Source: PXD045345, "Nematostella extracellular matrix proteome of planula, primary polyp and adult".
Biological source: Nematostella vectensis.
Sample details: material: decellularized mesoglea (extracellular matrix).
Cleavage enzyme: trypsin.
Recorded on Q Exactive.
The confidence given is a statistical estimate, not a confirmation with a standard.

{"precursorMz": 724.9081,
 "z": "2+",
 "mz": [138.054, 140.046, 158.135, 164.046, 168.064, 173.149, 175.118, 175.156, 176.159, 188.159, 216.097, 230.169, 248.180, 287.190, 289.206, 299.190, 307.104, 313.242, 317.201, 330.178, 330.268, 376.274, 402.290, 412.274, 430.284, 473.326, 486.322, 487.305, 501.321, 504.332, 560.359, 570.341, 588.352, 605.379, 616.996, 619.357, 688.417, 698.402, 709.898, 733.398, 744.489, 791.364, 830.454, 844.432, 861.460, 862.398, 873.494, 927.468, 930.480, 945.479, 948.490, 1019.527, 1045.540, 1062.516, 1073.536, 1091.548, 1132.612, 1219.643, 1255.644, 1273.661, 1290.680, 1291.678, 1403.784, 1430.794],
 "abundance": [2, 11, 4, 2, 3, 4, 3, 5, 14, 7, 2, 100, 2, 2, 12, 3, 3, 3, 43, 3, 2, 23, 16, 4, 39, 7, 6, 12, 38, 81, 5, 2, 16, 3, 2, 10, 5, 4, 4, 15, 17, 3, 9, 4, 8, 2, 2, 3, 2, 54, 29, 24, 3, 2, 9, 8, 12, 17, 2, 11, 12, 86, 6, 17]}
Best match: (+229.16)-SLASQNDQK(+229.16) 99%
Mods: a TMT 6/10/11-plex tag on the N-terminus and a TMT 6/10/11-plex tag on K9; Calculated mass: 1447.8037 Da; Mass error: -1.4 ppm; Intensity explained: 69%; Bonds covered: 8 of 8; Cleavage: one end was not made by the enzyme
Identified fragments:
- 230.169: whole tag
- 504.332: y2
- 945.479: b7
- 317.201: b1
- 430.284: b2
- 501.321: b3
- 948.490: y6
- 1019.527: y7
- 376.274: y1
- 588.352: b4
- 402.290: a2
- 733.398: y4
- 1132.612: y8
- 487.305: y2-NH3
- 289.206: a1
- 619.357: y3
- 830.454: b6
- 1073.536: b8
- 861.460: y5
- 473.326: a3
- 486.322: y2-H2O
- 560.359: a4
- 844.432: y5-NH3
- 412.274: b2-H2O
- 698.402: b5-H2O
- 1045.540: a8
- 927.468: b7-H2O
- 570.341: b4-H2O
- 930.480: y6-H2O
- 216.097: int. SQ